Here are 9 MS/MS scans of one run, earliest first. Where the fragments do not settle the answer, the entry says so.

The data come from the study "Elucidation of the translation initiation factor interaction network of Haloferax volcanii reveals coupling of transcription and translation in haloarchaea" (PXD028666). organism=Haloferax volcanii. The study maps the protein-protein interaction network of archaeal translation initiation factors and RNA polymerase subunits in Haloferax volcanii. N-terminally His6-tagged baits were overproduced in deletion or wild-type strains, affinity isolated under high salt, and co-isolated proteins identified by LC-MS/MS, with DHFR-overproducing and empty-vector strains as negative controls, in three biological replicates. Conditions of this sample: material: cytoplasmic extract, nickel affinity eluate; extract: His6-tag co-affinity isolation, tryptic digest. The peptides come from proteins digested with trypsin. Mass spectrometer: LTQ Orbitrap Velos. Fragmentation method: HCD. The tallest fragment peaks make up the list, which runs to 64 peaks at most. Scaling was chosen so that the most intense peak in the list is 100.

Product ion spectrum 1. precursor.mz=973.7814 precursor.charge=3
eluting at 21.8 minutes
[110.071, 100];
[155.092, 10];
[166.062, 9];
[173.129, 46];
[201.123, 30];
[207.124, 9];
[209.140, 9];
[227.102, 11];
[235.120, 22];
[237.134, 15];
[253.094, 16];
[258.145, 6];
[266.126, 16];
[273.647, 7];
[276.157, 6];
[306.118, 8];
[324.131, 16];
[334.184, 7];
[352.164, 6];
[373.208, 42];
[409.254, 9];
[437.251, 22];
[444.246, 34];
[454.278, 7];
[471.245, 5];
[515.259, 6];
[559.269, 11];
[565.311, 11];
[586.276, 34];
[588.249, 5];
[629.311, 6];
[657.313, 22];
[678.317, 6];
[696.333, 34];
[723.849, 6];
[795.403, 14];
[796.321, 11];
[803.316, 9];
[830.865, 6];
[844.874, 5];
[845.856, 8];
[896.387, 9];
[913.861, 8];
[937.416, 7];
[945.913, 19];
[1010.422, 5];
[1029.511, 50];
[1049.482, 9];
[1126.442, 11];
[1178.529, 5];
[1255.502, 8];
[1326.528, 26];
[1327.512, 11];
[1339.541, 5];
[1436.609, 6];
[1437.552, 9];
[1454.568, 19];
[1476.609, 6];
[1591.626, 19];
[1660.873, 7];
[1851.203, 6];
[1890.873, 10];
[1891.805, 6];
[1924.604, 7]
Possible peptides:
- SLVHQAEHADRSDVDDDPHVHDAPEK (0.90)
Fragment annotation:
* 110.071 = imm. H
* 173.129 = a2
* 201.123 = b2
* 207.124 = internal PH-CO
* 209.140 = internal VH-CO
* 227.102 = internal PE
* 235.120 = internal PH
* 237.134 = internal VH
* 253.094 = internal HD
* 258.145 = y2-H2O
* 266.126 = internal HQ
* 276.157 = y2
* 324.131 = internal HAD
* 352.164 = internal VHD
* 373.208 = y3
* 409.254 = a4
* 437.251 = b4
* 444.246 = y4
* 471.245 = internal PHVH
* 515.259 = y9++
* 559.269 = y5
* 565.311 = b5
* 586.276 = internal PHVHD
* 657.313 = b12-H2O++
* 678.317 = y6-H2O
* 696.333 = y6
* 723.849 = b13++
* 795.403 = y7
* 945.913 = b17++
* 1029.511 = y9

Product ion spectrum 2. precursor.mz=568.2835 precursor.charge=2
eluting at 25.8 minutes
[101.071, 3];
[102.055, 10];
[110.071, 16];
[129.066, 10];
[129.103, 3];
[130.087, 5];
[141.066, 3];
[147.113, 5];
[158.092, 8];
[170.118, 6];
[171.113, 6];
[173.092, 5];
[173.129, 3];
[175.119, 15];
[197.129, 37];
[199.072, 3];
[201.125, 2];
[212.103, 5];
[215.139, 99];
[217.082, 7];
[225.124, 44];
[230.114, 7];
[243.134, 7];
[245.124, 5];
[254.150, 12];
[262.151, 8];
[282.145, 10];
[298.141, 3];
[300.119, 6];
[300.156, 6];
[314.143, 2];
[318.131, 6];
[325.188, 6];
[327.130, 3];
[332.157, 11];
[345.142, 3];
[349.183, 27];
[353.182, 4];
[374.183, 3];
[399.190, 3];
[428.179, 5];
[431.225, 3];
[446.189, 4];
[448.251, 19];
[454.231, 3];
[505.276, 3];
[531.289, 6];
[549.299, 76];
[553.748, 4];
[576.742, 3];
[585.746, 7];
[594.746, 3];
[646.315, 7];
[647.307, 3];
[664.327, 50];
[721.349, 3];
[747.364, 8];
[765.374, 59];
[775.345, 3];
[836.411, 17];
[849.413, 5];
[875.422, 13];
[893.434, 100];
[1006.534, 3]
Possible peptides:
- ELGATDTVSSR (0.99)
Fragment annotation:
* 101.071 = internal GA-CO
* 102.055 = a1
* 129.066 = internal GA
* 158.092 = y1-NH3
* 171.113 = internal LG
* 173.092 = internal AT
* 173.129 = internal TV-CO
* 175.119 = y1
* 199.072 = internal TD-H2O
* 201.125 = internal TV
* 212.103 = internal GAT-H2O
* 215.139 = a2
* 217.082 = internal TD
* 225.124 = b2-H2O
* 230.114 = internal GAT
* 243.134 = b2
* 245.124 = y2-NH3
* 262.151 = y2
* 282.145 = b3-H2O
* 300.119 = internal TDT-H2O
* 300.156 = b3
* 318.131 = internal TDT
* 332.157 = y3-NH3
* 345.142 = internal GATD
* 349.183 = y3
* 353.182 = b4-H2O
* 374.183 = y7-H2O++
* 431.225 = y4-NH3
* 448.251 = y4
* 454.231 = b5-H2O
* 531.289 = y5-H2O
* 549.299 = y5
* 646.315 = y6-H2O
* 664.327 = y6
* 747.364 = y7-H2O
* 765.374 = y7
* 836.411 = y8
* 875.422 = y9-H2O
* 893.434 = y9

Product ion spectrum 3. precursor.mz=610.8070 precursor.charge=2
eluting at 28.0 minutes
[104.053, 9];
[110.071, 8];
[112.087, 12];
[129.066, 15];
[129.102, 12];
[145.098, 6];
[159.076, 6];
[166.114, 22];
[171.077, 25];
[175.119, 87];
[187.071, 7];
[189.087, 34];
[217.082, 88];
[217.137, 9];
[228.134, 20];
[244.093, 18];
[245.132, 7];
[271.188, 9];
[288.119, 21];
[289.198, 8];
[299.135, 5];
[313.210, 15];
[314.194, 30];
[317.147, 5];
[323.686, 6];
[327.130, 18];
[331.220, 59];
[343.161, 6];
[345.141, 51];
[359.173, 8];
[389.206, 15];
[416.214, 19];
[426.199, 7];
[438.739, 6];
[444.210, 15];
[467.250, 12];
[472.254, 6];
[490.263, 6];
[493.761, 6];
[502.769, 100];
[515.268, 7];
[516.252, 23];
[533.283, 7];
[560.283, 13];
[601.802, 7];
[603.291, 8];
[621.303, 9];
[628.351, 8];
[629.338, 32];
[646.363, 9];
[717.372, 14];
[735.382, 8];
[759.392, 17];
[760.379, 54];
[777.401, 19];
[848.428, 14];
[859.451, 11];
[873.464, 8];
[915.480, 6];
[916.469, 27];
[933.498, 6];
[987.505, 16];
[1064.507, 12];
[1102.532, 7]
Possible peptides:
- TDAGVMLSDRR (0.99)
Fragment annotation:
* 104.053 = imm. M
* 112.087 = imm. R-NH3
* 129.066 = internal AG
* 159.076 = internal DA-CO
* 175.119 = y1
* 187.071 = internal DA
* 189.087 = a2
* 217.082 = b2
* 217.137 = internal ML-CO
* 228.134 = internal AGV
* 244.093 = internal DAG
* 245.132 = internal ML
* 288.119 = b3
* 313.210 = y2-H2O
* 314.194 = y2-NH3
* 317.147 = a4
* 323.686 = y5++
* 327.130 = b4-H2O
* 331.220 = y2
* 343.161 = internal DAGV
* 345.141 = b4
* 359.173 = internal AGVM
* 389.206 = y6++
* 416.214 = a5
* 426.199 = b5-H2O
* 438.739 = y7++
* 444.210 = b5
* 467.250 = y8++
* 472.254 = internal LSDR
* 493.761 = y9-H2O++
* 502.769 = y9++
* 515.268 = y4-H2O
* 516.252 = y4-NH3
* 533.283 = y4
* 560.283 = y10++
* 601.802 = precursor-H2O++
* 628.351 = y5-H2O
* 629.338 = y5-NH3
* 646.363 = y5
* 759.392 = y6-H2O
* 760.379 = y6-NH3
* 777.401 = y6
* 859.451 = y7-NH3
* 915.480 = y8-H2O
* 916.469 = y8-NH3
* 933.498 = y8
* 987.505 = y9-NH3
* 1102.532 = y10-NH3

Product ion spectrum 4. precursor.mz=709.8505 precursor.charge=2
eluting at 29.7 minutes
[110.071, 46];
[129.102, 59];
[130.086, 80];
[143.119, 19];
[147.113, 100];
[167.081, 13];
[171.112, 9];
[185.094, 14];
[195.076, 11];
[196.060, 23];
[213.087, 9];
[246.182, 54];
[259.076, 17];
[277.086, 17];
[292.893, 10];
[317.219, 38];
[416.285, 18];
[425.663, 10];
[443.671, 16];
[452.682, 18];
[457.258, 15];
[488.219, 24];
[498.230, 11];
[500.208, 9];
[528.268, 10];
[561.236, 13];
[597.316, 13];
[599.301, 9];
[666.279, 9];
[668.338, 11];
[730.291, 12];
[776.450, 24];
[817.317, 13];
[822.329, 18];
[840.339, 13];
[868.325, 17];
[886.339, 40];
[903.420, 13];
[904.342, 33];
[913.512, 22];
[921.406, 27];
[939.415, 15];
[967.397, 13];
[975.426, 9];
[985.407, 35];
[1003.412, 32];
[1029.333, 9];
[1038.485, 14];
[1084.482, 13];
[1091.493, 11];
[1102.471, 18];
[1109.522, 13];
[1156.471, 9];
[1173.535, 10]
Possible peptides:
- EM[+15.9949]QTHSSSVVAVK (0.99)
Fragment annotation:
* 110.071 = imm. H
* 129.102 = y1-H2O
* 130.086 = y1-NH3
* 143.119 = internal VA-CO
* 147.113 = y1
* 171.112 = internal VA
* 213.087 = b2-CH4SO
* 246.182 = y2
* 259.076 = b2-H2O
* 277.086 = b2
* 317.219 = y3
* 416.285 = y4
* 443.671 = b8-H2O++
* 452.682 = b8++
* 457.258 = y9++
* 730.291 = b6
* 776.450 = y8
* 817.317 = b7
* 886.339 = b8-H2O
* 904.342 = b8
* 913.512 = y9
* 939.415 = b9-CH4SO
* 975.426 = a9
* 985.407 = b9-H2O
* 1003.412 = b9
* 1038.485 = b10-CH4SO
* 1084.482 = b10-H2O
* 1102.471 = b10
* 1109.522 = b11-CH4SO
* 1173.535 = b11

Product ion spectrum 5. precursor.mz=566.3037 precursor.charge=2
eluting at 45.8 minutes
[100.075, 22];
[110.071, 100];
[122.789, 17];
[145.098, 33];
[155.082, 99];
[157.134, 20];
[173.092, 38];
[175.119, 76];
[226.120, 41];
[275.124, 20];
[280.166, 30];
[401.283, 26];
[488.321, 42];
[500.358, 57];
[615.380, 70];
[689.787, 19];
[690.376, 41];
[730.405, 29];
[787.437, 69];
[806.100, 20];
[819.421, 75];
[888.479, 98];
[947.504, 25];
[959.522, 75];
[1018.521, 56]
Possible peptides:
- ATATGDDVLIR (0.99)
Fragment annotation:
* 145.098 = a2
* 155.082 = b2-H2O
* 173.092 = b2
* 175.119 = y1
* 226.120 = b3-H2O
* 401.283 = y3
* 500.358 = y4
* 615.380 = y5
* 730.405 = y6
* 787.437 = y7
* 888.479 = y8
* 959.522 = y9

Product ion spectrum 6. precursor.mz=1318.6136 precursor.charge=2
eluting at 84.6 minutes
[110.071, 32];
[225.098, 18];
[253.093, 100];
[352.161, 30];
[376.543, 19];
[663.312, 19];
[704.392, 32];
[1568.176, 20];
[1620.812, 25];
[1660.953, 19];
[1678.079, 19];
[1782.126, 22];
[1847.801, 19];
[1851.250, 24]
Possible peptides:
- DHVDSSLFDPYDELAVEPSHVHK (0.60)
Fragment annotation:
* 110.071 = imm. H
* 225.098 = a2
* 253.093 = b2
* 352.161 = b3
* 704.392 = y6
* 1620.812 = y14

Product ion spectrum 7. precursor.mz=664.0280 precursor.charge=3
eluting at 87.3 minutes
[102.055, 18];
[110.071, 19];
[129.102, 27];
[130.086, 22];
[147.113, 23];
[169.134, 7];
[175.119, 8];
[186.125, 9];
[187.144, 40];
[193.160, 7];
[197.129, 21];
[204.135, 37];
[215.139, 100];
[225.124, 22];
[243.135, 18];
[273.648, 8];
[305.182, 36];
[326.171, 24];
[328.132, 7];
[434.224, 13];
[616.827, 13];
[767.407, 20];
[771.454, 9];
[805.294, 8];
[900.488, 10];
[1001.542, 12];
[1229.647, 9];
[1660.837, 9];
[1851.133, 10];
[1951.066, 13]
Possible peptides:
- ELTLSTIDRVVETVETGK (0.90)
Fragment annotation:
* 102.055 = a1
* 129.102 = y1-H2O
* 130.086 = y1-NH3
* 147.113 = y1
* 186.125 = y2-H2O
* 204.135 = y2
* 215.139 = a2
* 225.124 = b2-H2O
* 243.135 = b2
* 305.182 = y3
* 326.171 = b3-H2O
* 434.224 = y4
* 616.827 = y11++
* 767.407 = y14++

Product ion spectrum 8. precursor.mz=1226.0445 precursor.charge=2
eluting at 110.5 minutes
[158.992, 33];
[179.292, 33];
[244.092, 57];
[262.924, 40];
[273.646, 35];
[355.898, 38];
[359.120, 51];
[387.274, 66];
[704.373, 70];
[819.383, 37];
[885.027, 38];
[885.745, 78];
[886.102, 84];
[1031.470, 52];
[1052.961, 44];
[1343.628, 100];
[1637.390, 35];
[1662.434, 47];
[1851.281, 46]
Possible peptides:
- FGVDQDMSDIPSGAPDDAMDLVR (0.60)
Fragment annotation:
* 359.120 = internal DQD
* 387.274 = y3
* 704.373 = y6
* 1031.470 = y9
* 1343.628 = y13

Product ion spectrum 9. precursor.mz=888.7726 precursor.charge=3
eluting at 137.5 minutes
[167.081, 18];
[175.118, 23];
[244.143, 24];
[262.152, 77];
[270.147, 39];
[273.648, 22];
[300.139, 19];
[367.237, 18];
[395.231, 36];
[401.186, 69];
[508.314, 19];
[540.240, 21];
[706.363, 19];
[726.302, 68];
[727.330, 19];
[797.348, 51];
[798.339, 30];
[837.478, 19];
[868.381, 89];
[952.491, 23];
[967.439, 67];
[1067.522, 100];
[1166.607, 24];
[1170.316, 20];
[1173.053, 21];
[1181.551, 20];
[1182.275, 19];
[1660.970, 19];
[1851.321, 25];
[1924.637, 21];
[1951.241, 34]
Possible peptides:
- MSVTLPPSLLSELDDVVAAGEYDSR (0.90)
Fragment annotation:
* 175.118 = y1
* 244.143 = y2-H2O
* 262.152 = y2
* 300.139 = b3-H2O
* 395.231 = internal LPPS
* 401.186 = b4-H2O
* 508.314 = internal PPSLL
* 540.240 = y4
* 726.302 = y6
* 797.348 = y7
* 868.381 = y8
* 967.439 = y9
* 1181.551 = y11